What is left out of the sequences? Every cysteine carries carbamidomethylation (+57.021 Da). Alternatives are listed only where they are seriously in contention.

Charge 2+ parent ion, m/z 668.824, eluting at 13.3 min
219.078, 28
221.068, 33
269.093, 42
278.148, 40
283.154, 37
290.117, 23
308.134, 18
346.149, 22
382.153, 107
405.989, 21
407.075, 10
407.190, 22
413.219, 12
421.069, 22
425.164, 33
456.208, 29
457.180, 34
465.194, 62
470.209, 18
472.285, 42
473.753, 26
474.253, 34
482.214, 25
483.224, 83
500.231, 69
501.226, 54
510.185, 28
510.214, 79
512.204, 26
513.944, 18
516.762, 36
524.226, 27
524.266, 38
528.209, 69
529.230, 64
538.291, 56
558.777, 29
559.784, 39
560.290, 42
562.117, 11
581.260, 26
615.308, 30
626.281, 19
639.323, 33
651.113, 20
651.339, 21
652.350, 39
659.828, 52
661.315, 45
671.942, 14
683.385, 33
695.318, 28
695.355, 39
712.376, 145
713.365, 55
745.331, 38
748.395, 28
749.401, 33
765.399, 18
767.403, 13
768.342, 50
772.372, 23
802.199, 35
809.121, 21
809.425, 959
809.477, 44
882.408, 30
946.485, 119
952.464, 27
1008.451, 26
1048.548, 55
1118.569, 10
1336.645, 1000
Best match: SMATHPPTTTHR
Probability correct: 99%
Source protein: O-succinylhomoserine sulfhydrylase (metZ, A0A0H3C9I9)
Organism: Caulobacter vibrioides
Order not shown by the fragments: S1-M2, P7-T9, T10-R12
Fragment annotation:
  1336.645 precursor
  809.425 y7
  712.376 y6
  946.485 y8
  510.214 b5-H2O
  659.828 precursor-H2O 2+
  560.290 y10 2+ iso1
  695.355 y6-NH3
  559.784 y10 2+
  524.266 y9 2+
  219.078 b2
  473.753 y8 2+
  290.117 b3
  413.219 y3
  1118.569 y10

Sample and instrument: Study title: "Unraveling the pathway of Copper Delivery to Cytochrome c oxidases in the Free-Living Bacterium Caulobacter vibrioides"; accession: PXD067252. Source organism: Caulobacter vibrioides NA1000. The sample: strain: NA1000; material: whole cells. Protease: trypsin. Acquisition instrument: timsTOF Pro.